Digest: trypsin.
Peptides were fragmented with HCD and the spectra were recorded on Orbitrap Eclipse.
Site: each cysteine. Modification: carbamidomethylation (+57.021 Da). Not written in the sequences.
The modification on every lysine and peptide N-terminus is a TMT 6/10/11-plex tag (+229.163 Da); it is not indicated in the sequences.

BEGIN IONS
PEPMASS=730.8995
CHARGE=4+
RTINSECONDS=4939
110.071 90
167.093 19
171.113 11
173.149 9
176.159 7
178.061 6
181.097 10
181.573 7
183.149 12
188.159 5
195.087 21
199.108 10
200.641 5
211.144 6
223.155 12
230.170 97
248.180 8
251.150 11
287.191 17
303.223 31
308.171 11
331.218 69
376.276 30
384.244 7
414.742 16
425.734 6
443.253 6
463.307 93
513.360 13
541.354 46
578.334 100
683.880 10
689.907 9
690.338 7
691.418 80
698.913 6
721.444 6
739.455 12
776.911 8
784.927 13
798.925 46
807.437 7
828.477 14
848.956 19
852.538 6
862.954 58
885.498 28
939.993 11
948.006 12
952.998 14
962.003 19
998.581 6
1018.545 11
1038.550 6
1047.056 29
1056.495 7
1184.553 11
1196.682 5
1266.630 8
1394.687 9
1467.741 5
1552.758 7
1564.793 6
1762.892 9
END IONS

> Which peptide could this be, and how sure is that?
TPLPTLNERDTEQPTLGHLDSK [secure]

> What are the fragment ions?
y1+ = 376.276; y2+ = 463.307; y3+ = 578.334; y4+ = 691.418; y5+ = 828.477; y5++ = 414.742; y6+ = 885.498; y6++ = 443.253; y7+ = 998.581; y9+ = 1196.682; b1+ = 331.218; b3+ = 541.354; b5+ = 739.455; b6+ = 852.538; b10++ = 683.880; b12++ = 798.925; b13++ = 862.954; b15++ = 962.003; b16++ = 1018.545; b17++ = 1047.056; y2-H2O++ = 223.155; b5-H2O+ = 721.444; b15-H2O++ = 952.998; b17-NH3++ = 1038.550; a1+ = 303.223; a3+ = 513.360; GH-CO internal = 167.093; LG internal = 171.113; PT-H2O internal = 181.097; PL-CO internal = 183.149; GH internal = 195.087; PT internal = 199.108; PL internal = 211.144; HL internal = 251.150; LGH internal = 308.171; immonium H = 110.071; whole tag = 230.170

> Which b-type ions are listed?
b1, b3, b5, b6, b10, b12, b13, b15, b16 and b17.

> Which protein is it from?
Serine/threonine-protein kinase MARK2 (Mark2, Q05512), residues 6 to 27.

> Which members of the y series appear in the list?
y1, y2, y3, y4, y5, y6, y7 and y9.